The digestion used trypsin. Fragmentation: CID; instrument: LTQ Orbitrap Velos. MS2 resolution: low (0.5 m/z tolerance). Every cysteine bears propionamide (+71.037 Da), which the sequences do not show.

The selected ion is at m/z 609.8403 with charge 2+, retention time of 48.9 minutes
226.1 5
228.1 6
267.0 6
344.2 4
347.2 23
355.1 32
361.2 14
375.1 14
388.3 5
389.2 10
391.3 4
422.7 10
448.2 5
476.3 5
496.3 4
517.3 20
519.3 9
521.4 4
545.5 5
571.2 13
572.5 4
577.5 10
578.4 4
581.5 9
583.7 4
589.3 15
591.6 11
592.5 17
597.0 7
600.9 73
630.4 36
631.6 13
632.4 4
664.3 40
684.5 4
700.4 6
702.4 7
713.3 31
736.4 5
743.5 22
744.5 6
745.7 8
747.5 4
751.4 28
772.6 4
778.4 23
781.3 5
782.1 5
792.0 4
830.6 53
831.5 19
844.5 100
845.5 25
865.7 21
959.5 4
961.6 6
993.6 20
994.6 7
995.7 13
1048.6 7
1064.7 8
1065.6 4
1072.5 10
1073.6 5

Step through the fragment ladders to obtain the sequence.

The precursor's neutral mass is 1217.666 Da, given m/z 609.8403 and charge 2+.

y series (read from the C-terminus; start 19.018, water plus a proton):
y? 388.3: +369.3 = residues not identified by this step
y? 517.3: +129.0 = E
y? 630.4: +113.1 = L/I
y? 743.5: +113.1 = L/I
y? 830.6: +87.1 = S
y? 993.6: +163.0 = Y
y? 1064.7: +71.1 = A
Last y ion to MH+: 154.0 = maybe G + P; order not shown

b-ion series, N-terminus onward, starting at 1.007 (a proton):
b? 226.1: +225.1 = maybe K/Q + P; order not shown
b? 389.2: +163.1 = Y
b? 476.3: +87.1 = S
b? 589.3: +113.0 = L/I
b? 702.4: +113.1 = L/I
b? 959.5: +257.1 = maybe A + W, or E + K/Q, or R + T; order not shown
b? 1072.5: +113.0 = L/I
MH+ minus water minus the last b ion: 128.2 = K/Q

From b 959.5, y 388.3 and the neutral mass: 128.1 = K/Q

Combined: [154.0 Da]AYSLLE(K/Q)L(K/Q). These steps give only the mass of each gap. Each L may be isoleucine.

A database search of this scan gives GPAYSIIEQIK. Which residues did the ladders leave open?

GP weighs 154.074, for the gap of 154.0.
The peptide's calculated mass is 1217.666 Da.

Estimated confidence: 99%
Ion assignments:
mz,ion
226.1,b(3)
361.2,a(4)
388.3,y(3)
389.2,b(4)
476.3,b(5)
517.3,y(4)
571.2,b(6)-H2O
581.5,y(10)++
589.3,b(6)
600.9,p-H2O++
630.4,y(5)
631.6,y(5) isotope
684.5,b(7)-H2O
702.4,b(7)
743.5,y(6)
744.5,y(6) isotope
830.6,y(7)
959.5,b(9)
993.6,y(8)
994.6,y(8) isotope
1064.7,y(9)
1065.6,y(9) isotope
1072.5,b(10)
1073.6,b(10) isotope